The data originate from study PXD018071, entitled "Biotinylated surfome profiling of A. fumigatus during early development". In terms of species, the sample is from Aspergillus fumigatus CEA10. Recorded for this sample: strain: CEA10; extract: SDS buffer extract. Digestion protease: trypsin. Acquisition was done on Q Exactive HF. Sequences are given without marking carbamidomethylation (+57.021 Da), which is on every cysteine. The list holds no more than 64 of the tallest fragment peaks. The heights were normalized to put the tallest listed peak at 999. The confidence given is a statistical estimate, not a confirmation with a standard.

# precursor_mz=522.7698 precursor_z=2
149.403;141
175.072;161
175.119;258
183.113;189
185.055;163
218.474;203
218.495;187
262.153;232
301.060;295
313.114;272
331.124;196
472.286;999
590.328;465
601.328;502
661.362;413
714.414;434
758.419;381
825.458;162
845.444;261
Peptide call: DSQIEPLSR
ID confidence: very strong
Mods: none | Elemental formula: C43H73N13O17 | Calculated monoisotopic mass: 1043.5247 Da | Backbone bonds with an ion: 5 of 8 | From protein: NADH:flavin oxidoreductase/NADH oxidase N-terminal domain-containing protein (KXV57_005502, A0A8H4MQL2) | Position in protein: 107-115 | Protein's organism: Aspergillus fumigatus | Measured neutral mass: 1043.525 Da | Order not shown by the fragments: D1-Q3, P6-L7
Annotated peaks: a2 at 175.07; y1 at 175.12; b2-H2O at 185.06; y2 at 262.15; b3-H2O at 313.11; b3 at 331.12; y4 at 472.29; y5 at 601.33; y6 at 714.41
Another precursor seems to contribute: LSSPATLNSR [z=2] - y5 at 590.33; y6 at 661.36; y7 at 758.42; y8 at 845.44